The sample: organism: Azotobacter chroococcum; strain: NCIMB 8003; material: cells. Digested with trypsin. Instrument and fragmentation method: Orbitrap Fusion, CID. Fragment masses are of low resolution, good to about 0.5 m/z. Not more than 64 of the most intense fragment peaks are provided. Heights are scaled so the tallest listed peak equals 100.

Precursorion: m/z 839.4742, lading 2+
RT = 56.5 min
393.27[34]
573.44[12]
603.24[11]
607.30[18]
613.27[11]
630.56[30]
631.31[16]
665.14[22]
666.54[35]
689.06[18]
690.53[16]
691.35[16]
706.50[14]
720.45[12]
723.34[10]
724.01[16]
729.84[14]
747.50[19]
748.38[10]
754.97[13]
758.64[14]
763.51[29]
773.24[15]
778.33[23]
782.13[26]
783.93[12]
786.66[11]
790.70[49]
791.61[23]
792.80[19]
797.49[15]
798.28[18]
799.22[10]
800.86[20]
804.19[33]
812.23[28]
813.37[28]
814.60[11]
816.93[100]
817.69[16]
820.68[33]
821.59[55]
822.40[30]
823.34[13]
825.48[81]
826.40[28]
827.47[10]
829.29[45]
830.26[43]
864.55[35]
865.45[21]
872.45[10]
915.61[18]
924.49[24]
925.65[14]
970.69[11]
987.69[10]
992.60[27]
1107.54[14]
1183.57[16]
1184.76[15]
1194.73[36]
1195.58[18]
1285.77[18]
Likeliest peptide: ALISVSDKTGVVDFAR (99%)
Elemental formula: C74H124N20O24; Monoisotopic mass: 1676.9097 Da; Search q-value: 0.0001
Fragment matches:
393.27 y(3)
607.30 y(5)
706.50 y(6)
747.50 y(14)^2
763.51 y(7)
797.49 b(8)-17
804.19 y(15)^2
864.55 y(8)
865.45 y(8)+i
915.61 b(9)
992.60 y(9)
1107.54 y(10)
1194.73 y(11)
1195.58 y(11)+i
1285.77 b(13)